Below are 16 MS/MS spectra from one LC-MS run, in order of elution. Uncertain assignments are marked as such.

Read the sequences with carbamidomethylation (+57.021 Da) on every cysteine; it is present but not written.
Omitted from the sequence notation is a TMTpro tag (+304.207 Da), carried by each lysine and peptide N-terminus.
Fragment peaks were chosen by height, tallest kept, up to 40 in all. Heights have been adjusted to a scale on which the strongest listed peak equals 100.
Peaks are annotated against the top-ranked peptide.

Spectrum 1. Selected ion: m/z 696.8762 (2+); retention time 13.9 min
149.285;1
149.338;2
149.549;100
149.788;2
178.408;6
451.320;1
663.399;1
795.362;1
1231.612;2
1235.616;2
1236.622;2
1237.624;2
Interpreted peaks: 451.320 is y1+, 795.362 is b5+
Top candidate: AGSCDFK
Match confidence: more likely than not, 70%
Also possible: none

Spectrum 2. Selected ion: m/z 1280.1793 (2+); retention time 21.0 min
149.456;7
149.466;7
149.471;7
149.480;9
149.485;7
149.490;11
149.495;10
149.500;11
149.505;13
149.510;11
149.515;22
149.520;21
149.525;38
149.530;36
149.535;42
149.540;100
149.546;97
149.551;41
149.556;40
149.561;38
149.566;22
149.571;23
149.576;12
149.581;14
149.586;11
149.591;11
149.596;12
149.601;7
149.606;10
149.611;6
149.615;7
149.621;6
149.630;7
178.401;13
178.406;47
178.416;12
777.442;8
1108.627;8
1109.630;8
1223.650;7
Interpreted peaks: 777.442 is b5+, 1108.627 is y10+, 1109.630 is y10+ isotope, 1223.650 is y11+
Top candidate: QSSAVSTSGNLN(+0.98)GGIAAGSSGK
Match confidence: about even, 60%
Also possible: none

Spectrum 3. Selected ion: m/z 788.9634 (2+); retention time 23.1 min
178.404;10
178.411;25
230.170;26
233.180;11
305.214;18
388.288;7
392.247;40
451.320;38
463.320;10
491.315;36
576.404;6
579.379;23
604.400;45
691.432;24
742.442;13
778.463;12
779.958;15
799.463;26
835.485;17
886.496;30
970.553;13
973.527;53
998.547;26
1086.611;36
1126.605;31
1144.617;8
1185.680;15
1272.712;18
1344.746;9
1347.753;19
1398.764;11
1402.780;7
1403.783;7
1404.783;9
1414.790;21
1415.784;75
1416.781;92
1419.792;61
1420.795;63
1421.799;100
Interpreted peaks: 305.214 is intact tag, 392.247 is b1+, 451.320 is y1+, 463.320 is a2+, 491.315 is b2+, 576.404 is a3+, 579.379 is y2+, 604.400 is b3+, 691.432 is b4+, 742.442 is y3+, 778.463 is b5+, 779.958 is parent-H2O++, 799.463 is y4+, 835.485 is b6+, 886.496 is y5+, 970.553 is a7+, 973.527 is y6+, 998.547 is b7+, 1086.611 is y7+, 1126.605 is b8+, 1185.680 is y8+
Top candidate: SVLSSGYQK
Match confidence: almost certain, 99%
Also possible: none

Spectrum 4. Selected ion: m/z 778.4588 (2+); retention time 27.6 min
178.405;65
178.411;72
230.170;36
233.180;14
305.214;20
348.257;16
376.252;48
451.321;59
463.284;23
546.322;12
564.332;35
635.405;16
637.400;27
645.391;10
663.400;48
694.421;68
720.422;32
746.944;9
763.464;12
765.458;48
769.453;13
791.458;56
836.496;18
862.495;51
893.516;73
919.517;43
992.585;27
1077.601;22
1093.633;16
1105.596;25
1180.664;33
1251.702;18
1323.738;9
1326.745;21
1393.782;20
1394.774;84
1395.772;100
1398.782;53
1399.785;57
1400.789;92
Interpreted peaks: 305.214 is intact tag, 348.257 is a1+, 376.252 is b1+, 451.321 is y1+, 463.284 is b2+, 546.322 is b3-H2O+, 564.332 is b3+, 635.405 is a4+, 637.400 is y2+, 645.391 is b4-H2O+, 663.400 is b4+, 694.421 is y3+, 720.422 is b5+, 763.464 is a6+, 765.458 is y4+, 769.453 is parent-H2O++, 791.458 is b6+, 836.496 is y5+, 862.495 is b7+, 893.516 is y6+, 919.517 is b8+, 992.585 is y7+, 1077.601 is a9+, 1093.633 is y8+, 1105.596 is b9+, 1180.664 is y9+
Top candidate: ASTVGAAGWK
Match confidence: almost certain, 99%
Also possible: none

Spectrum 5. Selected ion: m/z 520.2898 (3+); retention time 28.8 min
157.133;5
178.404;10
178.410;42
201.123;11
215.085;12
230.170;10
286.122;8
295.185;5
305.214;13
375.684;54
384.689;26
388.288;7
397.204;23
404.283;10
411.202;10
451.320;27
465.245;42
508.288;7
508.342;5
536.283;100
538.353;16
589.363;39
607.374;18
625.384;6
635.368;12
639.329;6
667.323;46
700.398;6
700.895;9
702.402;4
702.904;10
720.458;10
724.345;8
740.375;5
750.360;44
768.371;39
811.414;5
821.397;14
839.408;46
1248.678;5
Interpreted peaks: 295.185 is y3-H2O++, 305.214 is intact tag, 451.320 is y1+, 465.245 is b1+, 508.288 is a2+, 536.283 is b2+, 538.353 is y2+, 589.363 is y3-H2O+, 607.374 is y3+, 639.329 is a3+, 667.323 is b3+, 720.458 is y4+, 740.375 is a4+, 750.360 is b4-H2O+, 768.371 is b4+, 811.414 is a5+, 821.397 is b5-H2O+, 839.408 is b5+
Top candidate: CAMTALS(-18.01)SK
Match confidence: highly likely, 85%
Also possible: none

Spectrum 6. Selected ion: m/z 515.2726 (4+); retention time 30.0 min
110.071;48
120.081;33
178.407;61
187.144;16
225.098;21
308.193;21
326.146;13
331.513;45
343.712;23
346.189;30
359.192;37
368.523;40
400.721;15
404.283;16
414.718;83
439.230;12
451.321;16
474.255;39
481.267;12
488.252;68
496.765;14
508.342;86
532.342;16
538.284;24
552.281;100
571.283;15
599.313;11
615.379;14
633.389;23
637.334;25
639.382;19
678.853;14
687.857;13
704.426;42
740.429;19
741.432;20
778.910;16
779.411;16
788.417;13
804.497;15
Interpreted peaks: 110.071 is imm. H, 120.081 is imm. F, 225.098 is internal SH, 326.146 is internal SHT, 346.189 is b3++, 359.192 is internal GTLS, 368.523 is b6+++, 414.718 is b4++, 439.230 is internal TLSH, 488.252 is b5++, 552.281 is b6++, 571.283 is y5+, 637.334 is b8++, 678.853 is b9-H2O++, 687.857 is b9++, 778.910 is b11-H2O++, 779.411 is b11-H2O++ isotope
Top candidate: DRDHFQLGTLSHTLN
Match confidence: almost certain, 99%
Also possible: none

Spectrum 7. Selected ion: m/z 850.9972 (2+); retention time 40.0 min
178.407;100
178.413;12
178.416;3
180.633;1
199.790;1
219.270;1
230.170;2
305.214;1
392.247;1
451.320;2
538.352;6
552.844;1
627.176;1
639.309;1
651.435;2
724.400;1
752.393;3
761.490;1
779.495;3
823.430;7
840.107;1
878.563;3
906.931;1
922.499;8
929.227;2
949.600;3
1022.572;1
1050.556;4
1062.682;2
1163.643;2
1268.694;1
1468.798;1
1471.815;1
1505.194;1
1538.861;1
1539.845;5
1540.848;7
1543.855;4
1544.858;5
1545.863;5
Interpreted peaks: 305.214 is intact tag, 392.247 is b1+, 451.320 is y1+, 538.352 is y2+, 639.309 is b3+, 651.435 is y3+, 724.400 is a4+, 752.393 is b4+, 761.490 is y4-H2O+, 779.495 is y4+, 823.430 is b5+, 878.563 is y5+, 922.499 is b6+, 949.600 is y6+, 1050.556 is b7+, 1062.682 is y7+, 1163.643 is b8+
Top candidate: SCSLAVQLSK
Match confidence: almost certain, 99%
Also possible: none

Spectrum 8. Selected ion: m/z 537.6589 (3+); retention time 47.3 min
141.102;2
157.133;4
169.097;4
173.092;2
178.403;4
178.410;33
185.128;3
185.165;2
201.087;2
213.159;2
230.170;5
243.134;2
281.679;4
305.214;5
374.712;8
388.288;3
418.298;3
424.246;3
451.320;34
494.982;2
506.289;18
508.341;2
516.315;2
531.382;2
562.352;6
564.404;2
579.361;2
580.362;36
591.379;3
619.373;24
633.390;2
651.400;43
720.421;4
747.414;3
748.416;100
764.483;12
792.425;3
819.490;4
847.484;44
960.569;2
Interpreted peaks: 157.133 is internal LA-CO, 173.092 is internal AE-CO, 185.128 is internal LA, 185.165 is internal VL-CO, 201.087 is internal AE, 213.159 is internal VL, 243.134 is internal LE, 281.679 is y2-H2O++, 305.214 is intact tag, 451.320 is y1+, 506.289 is b3+, 562.352 is y2-H2O+, 580.362 is y2+, 591.379 is a4+, 619.373 is b4+, 633.390 is y3-H2O+, 651.400 is y3+, 720.421 is a5+, 748.416 is b5+, 764.483 is y4+, 819.490 is a6+, 847.484 is b6+, 960.569 is b7+
Top candidate: SGGLEVLAEK
Match confidence: almost certain, 99%
Also possible: none

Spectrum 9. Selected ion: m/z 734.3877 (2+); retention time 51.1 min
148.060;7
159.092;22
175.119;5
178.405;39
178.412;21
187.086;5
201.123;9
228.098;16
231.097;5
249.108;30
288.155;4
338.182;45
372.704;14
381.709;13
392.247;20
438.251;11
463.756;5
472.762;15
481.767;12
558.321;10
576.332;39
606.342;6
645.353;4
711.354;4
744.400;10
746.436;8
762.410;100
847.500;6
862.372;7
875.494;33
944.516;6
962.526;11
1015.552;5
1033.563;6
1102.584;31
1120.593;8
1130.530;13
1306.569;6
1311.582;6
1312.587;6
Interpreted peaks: 148.060 is y1+, 159.092 is imm. W, 201.123 is internal IS, 231.097 is y2-H2O+, 249.108 is y2+, 288.155 is internal SVT, 392.247 is b1+, 558.321 is b3-H2O+, 576.332 is b3+, 744.400 is b4-H2O+, 762.410 is b4+, 847.500 is a5+, 875.494 is b5+, 944.516 is b6-H2O+, 962.526 is b6+, 1015.552 is b7-H2O+, 1033.563 is b7+, 1102.584 is b8-H2O+, 1120.593 is b8+
Top candidate: SPSWISASVTE
Match confidence: almost certain, 99%
Also possible: none

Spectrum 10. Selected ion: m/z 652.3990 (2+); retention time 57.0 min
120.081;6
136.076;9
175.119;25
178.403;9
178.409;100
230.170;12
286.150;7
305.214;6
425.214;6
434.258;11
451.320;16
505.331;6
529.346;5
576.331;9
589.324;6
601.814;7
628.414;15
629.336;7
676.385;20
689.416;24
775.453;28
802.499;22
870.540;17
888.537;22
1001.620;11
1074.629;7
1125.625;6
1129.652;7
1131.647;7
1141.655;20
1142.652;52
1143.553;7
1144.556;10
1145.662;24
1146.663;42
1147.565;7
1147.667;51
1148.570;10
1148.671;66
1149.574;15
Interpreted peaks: 175.119 is y1+, 286.150 is y2-NH3+, 305.214 is intact tag, 434.258 is b1+, 529.346 is y4+, 628.414 is y5+, 676.385 is b3+, 775.453 is b4+, 870.540 is y7+, 888.537 is b5+, 1001.620 is b6+
Top candidate: ELEVIIQR
Match confidence: about even, 50%
Also possible: ELEVLLQR (about even, 50%)

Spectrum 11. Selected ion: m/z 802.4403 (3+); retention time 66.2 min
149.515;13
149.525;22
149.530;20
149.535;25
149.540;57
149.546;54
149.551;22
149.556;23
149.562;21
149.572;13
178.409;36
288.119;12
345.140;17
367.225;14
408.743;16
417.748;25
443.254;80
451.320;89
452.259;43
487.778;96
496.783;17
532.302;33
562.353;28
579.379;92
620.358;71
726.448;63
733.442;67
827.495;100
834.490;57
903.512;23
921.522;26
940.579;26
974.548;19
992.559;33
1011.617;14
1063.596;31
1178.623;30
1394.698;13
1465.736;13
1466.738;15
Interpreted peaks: 288.119 is internal SEA, 345.140 is internal SAAD, 443.254 is internal IDIT, 451.320 is y1+, 562.353 is y2-NH3+, 579.379 is y2+, 620.358 is b3+, 726.448 is y3+, 733.442 is b4+, 827.495 is y4+, 834.490 is b5+, 903.512 is b6-H2O+, 921.522 is b6+, 940.579 is y5+, 974.548 is b7-H2O+, 992.559 is b7+, 1011.617 is y6+, 1063.596 is b8+, 1178.623 is b9+, 1394.698 is b11+, 1465.736 is b12+, 1466.738 is b12+ isotope
Top candidate: SIDITSAADSEAITFQK
Match confidence: almost certain, 99%
Also possible: none

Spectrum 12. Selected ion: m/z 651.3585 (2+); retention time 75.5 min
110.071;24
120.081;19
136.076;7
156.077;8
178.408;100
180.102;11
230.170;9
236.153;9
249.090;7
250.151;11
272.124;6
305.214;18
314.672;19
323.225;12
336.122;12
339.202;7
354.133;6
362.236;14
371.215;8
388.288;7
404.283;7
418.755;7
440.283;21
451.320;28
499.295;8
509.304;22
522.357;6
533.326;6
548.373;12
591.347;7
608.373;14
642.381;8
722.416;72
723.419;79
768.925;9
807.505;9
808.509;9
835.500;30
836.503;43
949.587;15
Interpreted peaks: 120.081 is imm. F, 305.214 is intact tag, 336.122 is y3-H2O+, 354.133 is y3+, 362.236 is b1+, 509.304 is b2+, 608.373 is b3+, 722.416 is b4+, 807.505 is a5+, 808.509 is a5+ isotope, 835.500 is b5+
Top candidate: GFVNILM(+15.99)TS
Match confidence: almost certain, 99%
Also possible: none

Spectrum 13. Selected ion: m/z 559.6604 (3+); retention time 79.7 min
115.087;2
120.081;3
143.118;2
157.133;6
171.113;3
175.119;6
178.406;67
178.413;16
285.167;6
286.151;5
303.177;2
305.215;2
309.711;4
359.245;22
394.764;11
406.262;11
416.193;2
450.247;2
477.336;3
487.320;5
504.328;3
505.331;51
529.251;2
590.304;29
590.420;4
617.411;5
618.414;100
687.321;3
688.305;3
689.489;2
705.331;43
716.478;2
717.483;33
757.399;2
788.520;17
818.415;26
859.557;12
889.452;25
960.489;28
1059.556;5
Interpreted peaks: 120.081 is imm. F, 143.118 is internal VA-CO, 171.113 is internal VA, 175.119 is y1+, 285.167 is y2-H2O+, 286.151 is y2-NH3+, 303.177 is y2+, 305.215 is intact tag, 406.262 is b1+, 416.193 is internal GT(-18.01)FQ, 450.247 is y3+, 477.336 is a2+, 487.320 is b2-H2O+, 505.331 is b2+, 590.304 is y5+, 590.420 is a3+, 618.414 is b3+, 687.321 is y6-H2O+, 688.305 is y6-NH3+, 689.489 is a4+, 705.331 is y6+, 717.483 is b4+, 788.520 is b5+, 818.415 is y7+, 859.557 is b6+, 889.452 is y8+, 960.489 is y9+, 1059.556 is y10+
Top candidate: TVIVAALDGT(-18.01)FQR
Match confidence: highly likely, 85%
Also possible: none

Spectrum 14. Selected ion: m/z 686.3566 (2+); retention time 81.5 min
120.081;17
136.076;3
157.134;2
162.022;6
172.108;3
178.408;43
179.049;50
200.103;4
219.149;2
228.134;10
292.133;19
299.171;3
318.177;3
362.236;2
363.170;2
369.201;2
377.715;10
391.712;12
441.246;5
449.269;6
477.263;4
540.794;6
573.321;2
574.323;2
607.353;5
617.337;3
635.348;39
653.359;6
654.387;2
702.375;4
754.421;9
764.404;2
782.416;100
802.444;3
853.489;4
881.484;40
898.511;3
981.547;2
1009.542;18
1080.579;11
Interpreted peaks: 120.081 is imm. F, 172.108 is internal QA-CO, 179.049 is y1+, 200.103 is internal QA, 228.134 is internal VQ, 292.133 is y2+, 299.171 is internal VQA, 362.236 is b1+, 363.170 is y3+, 449.269 is b2+, 607.353 is a3+, 617.337 is b3-H2O+, 635.348 is b3+, 754.421 is a4+, 764.404 is b4-H2O+, 782.416 is b4+, 853.489 is a5+, 881.484 is b5+, 981.547 is a6+, 1009.542 is b6+, 1080.579 is b7+
Top candidate: GSWFVQALC
Match confidence: almost certain, 99%
Also possible: none

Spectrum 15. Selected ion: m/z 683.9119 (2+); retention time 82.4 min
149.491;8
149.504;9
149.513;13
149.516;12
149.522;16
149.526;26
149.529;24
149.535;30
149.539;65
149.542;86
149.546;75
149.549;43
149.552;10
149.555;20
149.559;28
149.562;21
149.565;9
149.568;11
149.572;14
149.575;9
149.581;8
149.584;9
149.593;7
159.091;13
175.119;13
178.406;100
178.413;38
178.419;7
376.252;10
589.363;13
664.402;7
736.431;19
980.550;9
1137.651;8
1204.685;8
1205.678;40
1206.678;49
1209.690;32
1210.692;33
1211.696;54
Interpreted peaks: 175.119 is y1+, 376.252 is b1+, 589.363 is b3+, 736.431 is b4+, 980.550 is b6+
Top candidate: AVNFPFLVR
Match confidence: more likely than not, 80%
Also possible: none

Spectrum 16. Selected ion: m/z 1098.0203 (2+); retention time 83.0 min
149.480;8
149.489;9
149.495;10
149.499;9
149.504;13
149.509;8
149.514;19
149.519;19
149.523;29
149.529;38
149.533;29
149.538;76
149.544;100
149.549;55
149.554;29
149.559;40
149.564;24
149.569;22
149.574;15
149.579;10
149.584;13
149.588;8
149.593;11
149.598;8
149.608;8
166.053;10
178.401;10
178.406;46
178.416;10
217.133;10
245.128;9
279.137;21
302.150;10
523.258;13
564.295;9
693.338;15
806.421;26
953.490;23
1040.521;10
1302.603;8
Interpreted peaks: 166.053 is y1+, 279.137 is y2+, 523.258 is y4+, 564.295 is b3+, 693.338 is b4+, 806.421 is b5+, 953.490 is b6+, 1040.521 is b7+
Top candidate: GSDELFSTCVTNGPFIM(+15.99)
Match confidence: almost certain, 99%
Also possible: none

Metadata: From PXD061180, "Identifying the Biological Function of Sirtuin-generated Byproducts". Sample origin: Homo sapiens. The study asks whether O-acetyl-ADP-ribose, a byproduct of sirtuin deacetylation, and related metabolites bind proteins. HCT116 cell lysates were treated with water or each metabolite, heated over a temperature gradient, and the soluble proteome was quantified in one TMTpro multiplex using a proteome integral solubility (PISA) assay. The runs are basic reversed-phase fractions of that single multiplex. Digested with trypsin. Mass spectrometer Orbitrap Fusion Lumos, fragmentation HCD.